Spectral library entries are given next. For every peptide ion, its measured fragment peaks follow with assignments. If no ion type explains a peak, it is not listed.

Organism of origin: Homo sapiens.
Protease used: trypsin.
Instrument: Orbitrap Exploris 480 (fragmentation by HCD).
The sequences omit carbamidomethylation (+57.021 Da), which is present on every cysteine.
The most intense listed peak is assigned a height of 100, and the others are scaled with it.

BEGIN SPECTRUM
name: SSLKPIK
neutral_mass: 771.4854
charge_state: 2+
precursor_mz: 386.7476
idx | m/z | I(rel) | Ion
----- | ----- | ----- | -----
1 | 129.101 | 100 | y1-18
2 | 130.085 | 22 | y1-17
3 | 147.076 | 18 | a2
4 | 147.112 | 27 | y1
5 | 175.070 | 10 | b2
6 | 242.185 | 4 | y2-18
7 | 339.238 | 7 | y3-18
8 | 343.232 | 10 | y6^2
9 | 357.248 | 33 | y3
10 | 467.333 | 4 | y4-18
11 | 485.341 | 13 | y4
12 | 598.426 | 9 | y5
13 | 685.454 | 5 | y6
END SPECTRUM
ID confidence: firm, 99%